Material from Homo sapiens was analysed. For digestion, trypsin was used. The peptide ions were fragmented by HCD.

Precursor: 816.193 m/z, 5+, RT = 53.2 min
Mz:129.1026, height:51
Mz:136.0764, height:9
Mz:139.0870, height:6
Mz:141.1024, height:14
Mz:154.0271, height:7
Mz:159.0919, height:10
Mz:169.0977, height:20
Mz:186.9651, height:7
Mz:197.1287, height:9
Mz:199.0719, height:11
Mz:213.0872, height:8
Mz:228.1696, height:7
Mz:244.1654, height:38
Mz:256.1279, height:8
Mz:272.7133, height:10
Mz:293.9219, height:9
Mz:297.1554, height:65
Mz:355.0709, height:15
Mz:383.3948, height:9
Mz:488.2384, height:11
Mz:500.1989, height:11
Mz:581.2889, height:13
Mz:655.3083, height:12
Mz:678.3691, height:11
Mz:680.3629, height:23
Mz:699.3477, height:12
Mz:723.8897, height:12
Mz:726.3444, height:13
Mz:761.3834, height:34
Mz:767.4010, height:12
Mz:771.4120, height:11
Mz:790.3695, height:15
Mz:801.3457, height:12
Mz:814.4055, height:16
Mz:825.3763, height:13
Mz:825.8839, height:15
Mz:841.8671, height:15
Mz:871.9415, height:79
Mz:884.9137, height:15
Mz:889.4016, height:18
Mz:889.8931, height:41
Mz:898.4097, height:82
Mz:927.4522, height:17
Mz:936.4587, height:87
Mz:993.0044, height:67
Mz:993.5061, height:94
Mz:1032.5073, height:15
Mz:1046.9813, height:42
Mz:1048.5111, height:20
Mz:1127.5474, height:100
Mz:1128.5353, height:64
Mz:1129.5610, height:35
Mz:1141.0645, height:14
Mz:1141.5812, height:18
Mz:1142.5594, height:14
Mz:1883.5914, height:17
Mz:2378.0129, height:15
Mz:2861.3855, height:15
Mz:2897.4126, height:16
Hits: {"IPDPSAVKPEDWDESEPAQIEDSSVVKPAGWLDDEPK with an M+1 precursor": "highly likely"}
Formula: C180H271N43O65
Monoisotopic mass: 4074.9222 Da
Matched intensity: 65%
Neutral mass: 4075.929 Da (M+1 peak)
Peak assignments: 244.17 (y2), 488.24 (y4), 1127.55 (y10), 814.41 (y15(2+)), 871.94 (y16(2+)), 936.46 (y17(2+)), 993.00 (y18(2+)), 1141.06 (y21(2+)), 581.29 (b6), 680.36 (b7), 790.37 (b14(2+)), 898.41 (b16(2+)), 129.10 (y1-H2O), 927.45 (y17-H2O(2+)), 1048.51 (y19-NH3(2+)), 825.38 (b15-NH3(2+)), 889.40 (b16-H2O(2+)), 889.89 (b16-NH3(2+)), 141.10 (internal PA-CO), 169.10 (internal PA), 213.09 (internal PD), 228.17 (internal VK), 256.13 (internal PSA), 297.16 (internal PAQ), 159.09 (imm W), 825.88 (b15-NH3(2+)+i), 993.51 (y18(2+)+i)